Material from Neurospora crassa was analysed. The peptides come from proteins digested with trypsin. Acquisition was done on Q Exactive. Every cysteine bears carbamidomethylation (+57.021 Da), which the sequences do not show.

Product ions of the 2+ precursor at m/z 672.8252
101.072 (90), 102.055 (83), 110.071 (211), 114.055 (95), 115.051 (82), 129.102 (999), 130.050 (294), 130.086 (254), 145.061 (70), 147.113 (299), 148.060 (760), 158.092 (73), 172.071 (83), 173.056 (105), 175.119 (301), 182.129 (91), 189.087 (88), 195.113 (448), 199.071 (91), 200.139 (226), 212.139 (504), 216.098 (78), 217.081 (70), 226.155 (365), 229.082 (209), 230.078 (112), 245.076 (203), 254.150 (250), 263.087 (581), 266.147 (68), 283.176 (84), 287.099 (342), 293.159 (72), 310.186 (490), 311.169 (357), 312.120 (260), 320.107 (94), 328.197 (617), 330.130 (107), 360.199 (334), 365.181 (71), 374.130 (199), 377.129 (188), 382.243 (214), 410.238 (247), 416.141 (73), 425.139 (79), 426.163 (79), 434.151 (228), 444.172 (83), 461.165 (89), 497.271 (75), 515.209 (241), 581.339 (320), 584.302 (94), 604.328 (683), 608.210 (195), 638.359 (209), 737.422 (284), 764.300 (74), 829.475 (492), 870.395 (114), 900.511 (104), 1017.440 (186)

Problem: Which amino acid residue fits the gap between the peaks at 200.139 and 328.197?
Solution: With a residue mass of 128.059, glutamine (Q) matches the gap of 128.058.

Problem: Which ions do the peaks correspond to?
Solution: immonium Q = 101.072, immonium E = 102.055, y1-H2O = 130.050, y1 = 148.060, internal GGG = 172.071, b2-H2O = 182.129, b2 = 200.139, internal GGD = 230.078, y2-H2O = 245.076, internal PGV = 254.150, y2 = 263.087, internal GGGD = 287.099, b3-H2O = 310.186, b3-NH3 = 311.169, y3 = 320.107, b3 = 328.197, y4 = 377.129, internal PGVGV = 410.238, y5-H2O = 416.141, y5 = 434.151, internal PGVGVS = 497.271, b6 = 581.339, y7 = 608.210, b7 = 638.359, b8 = 737.422, y9 = 764.300, y12 = 1017.440

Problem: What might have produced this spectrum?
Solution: KAQPGVGVSSGGGDE (99%)

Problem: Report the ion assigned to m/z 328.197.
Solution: m/z 328.197 is assigned as b3, that is, the first 3 residues (KAQ), charge 1+.

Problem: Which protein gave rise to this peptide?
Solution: T-complex protein 1 subunit gamma (NCU01843, F5HG81), residues 526 to 540.